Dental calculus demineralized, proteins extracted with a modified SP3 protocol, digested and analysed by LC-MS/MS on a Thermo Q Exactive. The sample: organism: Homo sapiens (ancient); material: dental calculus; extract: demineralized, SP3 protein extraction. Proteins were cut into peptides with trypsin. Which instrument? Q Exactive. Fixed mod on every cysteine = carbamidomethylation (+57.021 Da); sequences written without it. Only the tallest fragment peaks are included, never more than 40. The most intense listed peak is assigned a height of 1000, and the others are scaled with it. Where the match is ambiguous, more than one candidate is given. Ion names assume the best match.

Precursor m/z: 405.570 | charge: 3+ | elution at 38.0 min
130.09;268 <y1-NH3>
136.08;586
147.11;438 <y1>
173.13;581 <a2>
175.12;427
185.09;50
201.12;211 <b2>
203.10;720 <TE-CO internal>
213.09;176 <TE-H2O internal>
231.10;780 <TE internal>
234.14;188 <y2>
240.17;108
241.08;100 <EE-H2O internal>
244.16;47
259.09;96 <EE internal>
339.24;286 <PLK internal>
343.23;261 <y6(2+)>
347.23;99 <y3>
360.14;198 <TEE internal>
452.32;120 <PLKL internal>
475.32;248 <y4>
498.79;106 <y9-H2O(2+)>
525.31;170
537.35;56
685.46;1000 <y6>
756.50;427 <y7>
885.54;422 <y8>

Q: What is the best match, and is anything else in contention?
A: {"VTEEAPLKLSK": "99%"}

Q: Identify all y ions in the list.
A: y1, y2, y3, y4, y6, y7 and y8.